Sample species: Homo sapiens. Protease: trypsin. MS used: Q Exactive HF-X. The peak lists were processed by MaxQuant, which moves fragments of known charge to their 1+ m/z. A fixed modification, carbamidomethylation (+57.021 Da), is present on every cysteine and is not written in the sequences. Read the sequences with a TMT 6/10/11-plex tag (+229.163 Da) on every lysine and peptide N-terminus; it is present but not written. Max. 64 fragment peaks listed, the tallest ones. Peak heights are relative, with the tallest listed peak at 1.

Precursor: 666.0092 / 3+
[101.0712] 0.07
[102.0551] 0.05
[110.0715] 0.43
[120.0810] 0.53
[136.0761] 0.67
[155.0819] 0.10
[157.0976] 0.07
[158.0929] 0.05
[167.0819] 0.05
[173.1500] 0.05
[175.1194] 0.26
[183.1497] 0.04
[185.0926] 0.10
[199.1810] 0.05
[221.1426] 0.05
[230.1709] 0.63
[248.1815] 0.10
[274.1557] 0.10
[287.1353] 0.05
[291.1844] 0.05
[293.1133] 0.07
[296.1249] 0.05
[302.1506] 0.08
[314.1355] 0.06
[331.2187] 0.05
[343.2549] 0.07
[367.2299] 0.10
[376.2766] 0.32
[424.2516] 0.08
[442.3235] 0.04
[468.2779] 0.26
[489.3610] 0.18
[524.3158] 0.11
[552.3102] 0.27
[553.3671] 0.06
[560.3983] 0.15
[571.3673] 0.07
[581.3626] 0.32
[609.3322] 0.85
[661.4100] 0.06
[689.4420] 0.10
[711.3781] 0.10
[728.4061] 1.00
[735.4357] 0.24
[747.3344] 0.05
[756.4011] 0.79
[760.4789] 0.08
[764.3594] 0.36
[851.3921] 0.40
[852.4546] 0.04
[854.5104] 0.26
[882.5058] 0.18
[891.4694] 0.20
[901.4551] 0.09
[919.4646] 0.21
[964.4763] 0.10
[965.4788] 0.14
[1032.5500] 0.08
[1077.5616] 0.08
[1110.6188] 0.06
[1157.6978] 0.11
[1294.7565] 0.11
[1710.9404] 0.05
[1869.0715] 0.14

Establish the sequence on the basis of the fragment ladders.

The precursor has m/z 666.0092 and charge 3+, which gives a neutral mass of 1995.006 Da.

y series, reading in from the C-terminus, initial value water plus a proton (19.018):
y1 175.1194: +156.1016 = R
y? 764.3594: +589.2400 = a gap, not read here
y? 851.3921: +87.0327 = S
y? 964.4763: +113.0842 = L/I
y? 1077.5616: +113.0853 = L/I
What is left from the last y ion to MH+: 918.45 = a gap, not read here

The b series is read from the N-terminus and starts from a proton (1.007):
b1 367.2299: +366.2226 = H with the terminal +229.16
b2 424.2516: +57.0217 = G
b3 552.3102: +128.0586 = Q
b4 609.3322: +57.0220 = G
b5 756.4011: +147.0689 = F
b6 919.4646: +163.0635 = Y
b7 1032.5500: +113.0854 = L/I

Putting the steps together: HGQGFYLLS[589.2400]R. This is not a full sequence. Read L as L or I.

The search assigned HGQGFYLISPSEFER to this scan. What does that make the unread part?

589.2400: PSEFE, 589.238 by calculation
Total: 1995.005 Da calculated, 1995.006 Da from the precursor.

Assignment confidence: near certain, 99%
Annotation: 728.4061 (a5+) | 609.3322 (b4+) | 756.4011 (b5+) | 136.0761 (immonium Y) | 230.1709 (tag ion) | 120.0810 (immonium F) | 110.0715 (immonium H) | 851.3921 (y7+) | 764.3594 (y6+) | 552.3102 (b3+) | 175.1194 (y1+) | 919.4646 (b6+) | 891.4694 (a6+) | 524.3158 (a3+) | 964.4763 (y8+) | 185.0926 (int(SP)) | 367.2299 (b1+) | 901.4551 (b6-H2O+) | 1077.5616 (y9+) | 1032.5500 (b7+) | 424.2516 (b2+) | 157.0976 (int(SP-CO)) | 101.0712 (immonium Q) | 314.1355 (int(PSE)) | 102.0551 (immonium E) | 296.1249 (int(PSE-H2O)) | 158.0929 (y1-NH3+) | 287.1353 (y2-NH3+) | 747.3344 (y6-NH3+) | 167.0819 (int(SP-H2O))